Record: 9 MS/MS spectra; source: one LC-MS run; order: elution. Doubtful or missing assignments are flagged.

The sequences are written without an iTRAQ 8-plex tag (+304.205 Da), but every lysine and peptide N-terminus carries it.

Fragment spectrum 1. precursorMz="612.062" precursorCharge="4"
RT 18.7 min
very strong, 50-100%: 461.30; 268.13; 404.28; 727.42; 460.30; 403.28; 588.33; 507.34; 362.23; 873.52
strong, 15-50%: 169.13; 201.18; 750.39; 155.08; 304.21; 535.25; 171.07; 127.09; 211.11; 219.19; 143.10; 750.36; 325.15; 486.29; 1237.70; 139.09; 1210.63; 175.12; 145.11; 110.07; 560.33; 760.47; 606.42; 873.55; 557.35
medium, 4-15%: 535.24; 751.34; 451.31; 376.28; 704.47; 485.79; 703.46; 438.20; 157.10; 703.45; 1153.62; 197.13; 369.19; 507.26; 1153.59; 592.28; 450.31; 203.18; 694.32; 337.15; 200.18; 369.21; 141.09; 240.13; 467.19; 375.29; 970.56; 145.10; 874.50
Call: GPEPTQPVQGAEEAPFHGHR 90%
Explained peaks: 175.12: y1 +R | 750.39: y6 | 362.23: b1 +G | 588.33: b3 +PE | 560.33: a3 | 110.07: immonium H

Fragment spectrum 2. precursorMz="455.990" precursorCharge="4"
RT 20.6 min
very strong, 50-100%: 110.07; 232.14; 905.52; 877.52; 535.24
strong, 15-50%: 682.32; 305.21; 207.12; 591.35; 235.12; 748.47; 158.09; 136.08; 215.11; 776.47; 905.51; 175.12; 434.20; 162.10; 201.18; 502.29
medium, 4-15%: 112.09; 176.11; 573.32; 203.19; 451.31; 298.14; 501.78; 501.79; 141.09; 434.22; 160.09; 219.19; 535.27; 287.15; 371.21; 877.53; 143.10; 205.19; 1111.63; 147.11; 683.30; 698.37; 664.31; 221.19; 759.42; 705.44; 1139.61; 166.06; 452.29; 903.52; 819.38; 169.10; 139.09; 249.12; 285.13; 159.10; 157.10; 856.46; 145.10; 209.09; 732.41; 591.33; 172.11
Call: FRPAEPHFTSDGR 99%
Explained peaks: 175.12: y1 +R | 232.14: y2 +G | 434.20: y4 +SD | 535.24: y5 +T | 682.32: y6 +F | 819.38: y7 +H | 705.44: b3 +FRP | 776.47: b4 +A | 905.52: b5 +E | 501.79: b6(2+) +P | 1139.61: b7 +H | 158.09: y1-NH3 | 215.11: y2-NH3 | 209.09: y4-NH3(2+) | 664.31: y6-H2O | 591.35: b2-NH3 | 877.52: a5 | 1111.63: a7 | 169.10: PA internal | 207.12: PH-CO internal | 235.12: PH internal | 298.14: PAE internal | 110.07: immonium H | 112.09: immonium R-NH3

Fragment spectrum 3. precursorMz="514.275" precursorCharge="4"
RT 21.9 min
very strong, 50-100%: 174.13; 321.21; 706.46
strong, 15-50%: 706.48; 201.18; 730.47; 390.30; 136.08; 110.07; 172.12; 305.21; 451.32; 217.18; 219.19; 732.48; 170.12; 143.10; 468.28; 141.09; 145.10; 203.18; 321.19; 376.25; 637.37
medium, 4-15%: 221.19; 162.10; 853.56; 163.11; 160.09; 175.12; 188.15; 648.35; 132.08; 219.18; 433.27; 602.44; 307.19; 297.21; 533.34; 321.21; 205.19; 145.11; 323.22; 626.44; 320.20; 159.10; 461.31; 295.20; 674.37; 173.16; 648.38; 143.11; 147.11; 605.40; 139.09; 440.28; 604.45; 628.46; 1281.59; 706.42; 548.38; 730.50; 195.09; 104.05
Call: AGTNMM(+15.99)MVGVHGPK 35%; alternatively AGTNMMM(+15.99)VGVHGPK 30%; alternatively AGTNM(+15.99)MMVGVHGPK 25%
The site of the modification is ambiguous.
Explained peaks (best match): 451.32: y1 +K | 548.38: y2 +P | 605.40: y3 +G | 376.25: b1 +A | 433.27: b2 +G | 648.35: b4 +TN | 104.05: immonium M | 110.07: immonium H

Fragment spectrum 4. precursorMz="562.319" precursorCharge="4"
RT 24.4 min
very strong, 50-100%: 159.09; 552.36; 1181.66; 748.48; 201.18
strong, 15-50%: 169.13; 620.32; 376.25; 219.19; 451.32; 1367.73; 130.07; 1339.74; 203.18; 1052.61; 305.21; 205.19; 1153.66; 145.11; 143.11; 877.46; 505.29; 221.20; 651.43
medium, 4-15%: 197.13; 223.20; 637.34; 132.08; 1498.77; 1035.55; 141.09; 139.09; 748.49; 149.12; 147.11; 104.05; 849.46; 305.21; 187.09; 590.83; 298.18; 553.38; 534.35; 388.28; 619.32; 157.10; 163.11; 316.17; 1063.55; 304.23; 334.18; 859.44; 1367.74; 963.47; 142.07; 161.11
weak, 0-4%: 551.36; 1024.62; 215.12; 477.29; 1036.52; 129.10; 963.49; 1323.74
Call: AEDKEWMPVTK 99%
Explained peaks: 451.32: y1 +K | 552.36: y2 +T | 651.43: y3 +V | 748.49: y4 +P | 376.25: b1 +A | 505.29: b2 +E | 620.32: b3 +D | 1052.61: b4 +K | 1181.66: b5 +E | 1367.74: b6 +W | 1498.77: b7 +M | 534.35: y2-H2O | 477.29: a2 | 1024.62: a4 | 1153.66: a5 | 1339.74: a6 | 169.13: PV-CO internal | 197.13: PV internal | 104.05: immonium M | 159.09: immonium W | 305.21: whole tag

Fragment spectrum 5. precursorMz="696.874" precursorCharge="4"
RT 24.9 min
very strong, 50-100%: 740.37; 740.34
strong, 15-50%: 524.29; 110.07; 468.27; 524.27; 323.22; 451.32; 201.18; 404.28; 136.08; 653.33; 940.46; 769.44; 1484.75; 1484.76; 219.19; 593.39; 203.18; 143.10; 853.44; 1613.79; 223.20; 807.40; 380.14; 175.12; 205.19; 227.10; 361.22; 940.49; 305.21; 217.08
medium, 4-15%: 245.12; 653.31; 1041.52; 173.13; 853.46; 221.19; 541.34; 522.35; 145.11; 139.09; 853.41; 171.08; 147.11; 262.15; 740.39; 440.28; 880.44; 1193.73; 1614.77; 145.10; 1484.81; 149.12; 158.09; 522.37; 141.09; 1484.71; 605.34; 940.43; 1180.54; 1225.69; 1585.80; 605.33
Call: VHLDIQGGEHANNYPEIAAK 90%
Explained peaks: 451.32: y1 +K | 522.35: y2 +A | 593.39: y3 +A | 605.34: y8(2+) | 404.28: b1 +V | 541.34: b2 +H | 769.44: b4 +LD | 110.07: immonium H | 136.08: immonium Y | 305.21: whole tag

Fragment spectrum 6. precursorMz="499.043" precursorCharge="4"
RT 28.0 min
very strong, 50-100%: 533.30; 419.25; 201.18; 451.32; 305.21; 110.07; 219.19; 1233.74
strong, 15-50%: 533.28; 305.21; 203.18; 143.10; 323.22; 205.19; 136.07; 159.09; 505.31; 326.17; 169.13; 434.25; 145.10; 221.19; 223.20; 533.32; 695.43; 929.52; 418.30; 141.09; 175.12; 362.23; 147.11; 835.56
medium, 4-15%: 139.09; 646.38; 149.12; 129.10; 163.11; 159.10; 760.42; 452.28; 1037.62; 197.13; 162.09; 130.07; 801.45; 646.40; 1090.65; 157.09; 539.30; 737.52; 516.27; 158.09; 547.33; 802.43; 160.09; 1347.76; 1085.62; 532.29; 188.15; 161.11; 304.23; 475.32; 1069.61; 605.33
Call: NNLNPVWRPFK 99%
Explained peaks: 451.32: y1 +K | 695.43: y3 +PF | 1037.62: y5 +WR | 1233.74: y7 +PV | 419.25: b1 +N | 533.30: b2 +N | 646.38: b3 +L | 760.42: b4 +N | 516.27: b2-NH3 | 505.31: a2 | 159.09: immonium W | 305.21: whole tag

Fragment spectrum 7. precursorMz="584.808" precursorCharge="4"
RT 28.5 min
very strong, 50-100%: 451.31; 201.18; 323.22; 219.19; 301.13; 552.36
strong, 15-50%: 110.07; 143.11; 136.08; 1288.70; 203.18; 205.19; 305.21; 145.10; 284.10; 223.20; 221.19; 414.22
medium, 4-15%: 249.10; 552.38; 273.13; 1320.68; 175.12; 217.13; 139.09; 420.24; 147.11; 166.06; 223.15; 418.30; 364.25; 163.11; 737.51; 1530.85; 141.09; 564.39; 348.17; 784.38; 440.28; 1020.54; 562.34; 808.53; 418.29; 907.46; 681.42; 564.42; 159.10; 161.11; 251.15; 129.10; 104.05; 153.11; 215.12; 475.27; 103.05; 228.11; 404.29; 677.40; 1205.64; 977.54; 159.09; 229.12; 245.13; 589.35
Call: YHISTAIDDMDAFTK 90%
Explained peaks: 451.31: y1 +K | 552.36: y2 +T | 977.54: b6 | 1205.64: b8 +ID | 1320.68: b9 +D | 681.42: y3-H2O | 440.28: a1 | 104.05: immonium M | 110.07: immonium H | 136.08: immonium Y

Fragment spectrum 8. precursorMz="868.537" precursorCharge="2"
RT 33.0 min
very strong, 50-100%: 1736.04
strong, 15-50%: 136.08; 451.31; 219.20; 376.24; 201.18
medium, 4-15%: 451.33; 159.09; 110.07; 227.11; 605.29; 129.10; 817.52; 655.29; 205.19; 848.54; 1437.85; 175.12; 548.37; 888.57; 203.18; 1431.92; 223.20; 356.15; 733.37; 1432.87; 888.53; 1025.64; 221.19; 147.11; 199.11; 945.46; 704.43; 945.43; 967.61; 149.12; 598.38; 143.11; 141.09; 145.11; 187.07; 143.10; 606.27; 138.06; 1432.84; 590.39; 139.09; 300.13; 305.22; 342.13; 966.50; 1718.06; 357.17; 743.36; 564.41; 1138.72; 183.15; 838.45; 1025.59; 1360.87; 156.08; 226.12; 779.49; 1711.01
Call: ALTGGIAHLFK 99%
Explained peaks: 451.33: y1 +K | 598.38: y2 +F | 848.54: y4 +HL | 376.24: b1 +A | 590.39: b3 +LT | 704.43: b5 +GG | 817.52: b6 +I | 888.53: b7 +A | 1025.59: b8 +H | 110.07: immonium H

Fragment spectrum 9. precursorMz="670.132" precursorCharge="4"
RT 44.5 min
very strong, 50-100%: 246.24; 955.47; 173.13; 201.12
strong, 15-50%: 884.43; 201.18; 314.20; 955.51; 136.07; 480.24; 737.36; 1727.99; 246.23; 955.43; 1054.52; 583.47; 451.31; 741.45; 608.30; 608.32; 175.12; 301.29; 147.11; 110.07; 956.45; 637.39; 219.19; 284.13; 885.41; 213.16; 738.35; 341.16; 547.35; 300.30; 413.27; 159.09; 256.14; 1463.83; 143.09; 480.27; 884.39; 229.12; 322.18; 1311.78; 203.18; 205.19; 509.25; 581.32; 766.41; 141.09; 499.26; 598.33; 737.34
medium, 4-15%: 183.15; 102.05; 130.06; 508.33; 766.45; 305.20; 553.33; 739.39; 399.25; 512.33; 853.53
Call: KLQDFASTVEALEEGK 90%
Explained peaks: 451.31: y1 +K | 508.33: y2 +G | 637.39: y3 +E | 766.41: y4 +E | 547.35: b4(2+) | 1311.78: b6 +FA | 1727.99: b10 | 581.32: y8-NH3(2+) | 102.05: immonium E

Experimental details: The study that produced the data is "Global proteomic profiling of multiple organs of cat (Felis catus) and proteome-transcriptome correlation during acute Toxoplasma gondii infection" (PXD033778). Species of origin: Felis catus. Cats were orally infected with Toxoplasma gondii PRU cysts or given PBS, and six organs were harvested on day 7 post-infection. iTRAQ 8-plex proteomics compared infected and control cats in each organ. Experimental condition: time: 7 days post-infection. Protease used: trypsin. The instrument was TripleTOF 5600.